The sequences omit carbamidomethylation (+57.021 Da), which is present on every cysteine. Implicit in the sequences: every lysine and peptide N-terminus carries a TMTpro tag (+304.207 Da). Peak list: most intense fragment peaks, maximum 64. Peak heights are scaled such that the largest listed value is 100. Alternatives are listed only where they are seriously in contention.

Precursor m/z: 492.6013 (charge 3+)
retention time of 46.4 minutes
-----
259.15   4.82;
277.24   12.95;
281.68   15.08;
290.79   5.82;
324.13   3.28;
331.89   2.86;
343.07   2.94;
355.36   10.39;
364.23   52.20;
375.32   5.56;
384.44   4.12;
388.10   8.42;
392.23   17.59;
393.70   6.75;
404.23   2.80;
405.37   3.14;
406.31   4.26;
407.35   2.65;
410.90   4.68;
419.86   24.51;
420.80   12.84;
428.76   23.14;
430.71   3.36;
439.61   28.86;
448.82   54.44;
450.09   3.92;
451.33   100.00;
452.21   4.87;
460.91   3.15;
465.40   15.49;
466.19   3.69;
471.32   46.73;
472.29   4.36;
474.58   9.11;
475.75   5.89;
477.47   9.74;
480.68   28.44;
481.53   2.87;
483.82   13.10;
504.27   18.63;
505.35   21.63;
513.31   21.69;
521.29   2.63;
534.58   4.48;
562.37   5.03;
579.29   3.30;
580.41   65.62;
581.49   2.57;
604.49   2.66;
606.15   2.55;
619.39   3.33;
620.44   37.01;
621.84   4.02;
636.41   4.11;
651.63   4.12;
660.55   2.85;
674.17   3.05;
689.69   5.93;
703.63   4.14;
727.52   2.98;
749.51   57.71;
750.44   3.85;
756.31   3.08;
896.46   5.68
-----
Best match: SLDEM[Oxidation]EK
Est. probability: 98%
PTMs: oxidation on M5
From protein: Splicing factor, proline- and glutamine-rich (SFPQ, P23246)
Residues: 496-502
Stretches of unproven order: none
Peaks accounted for:
451.33 y1
580.41 y2
727.52 y3
428.76 y4^2+
392.23 b1
505.35 b2
620.44 b3
749.51 b4
896.46 b5
448.82 b5^2+
513.31 b6^2+
562.37 y2-18
419.86 y4-18^2+
504.27 b6-18^2+
364.23 a1 or y3^2+
477.47 y5-18^2+ or a2
452.21 y1 13C
581.49 y2 13C
750.44 b4 13C

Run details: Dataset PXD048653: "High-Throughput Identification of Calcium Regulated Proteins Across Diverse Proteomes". Species: Homo sapiens. Proteome integral solubility alteration (PISA) thermal stability assays were used to find proteins whose thermostability changes with calcium, across human cell lysate, yeast lysate and mouse mitochondria. In these runs, HEK293T lysates treated with EGTA, calcium, magnesium or calcium plus magnesium were heated over a 42-62 °C gradient, and the soluble fractions were TMTpro-multiplexed and fractionated. Experimental condition: strain: HEK293T; material: cell lysate, soluble fraction after heating; treatment: thermal gradient 42-62 °C (PISA); fraction: 2. The digestion used trypsin. MS/MS on Orbitrap Eclipse, fragmentation by CID. Low-resolution MS/MS; allow 0.5 m/z on fragment masses.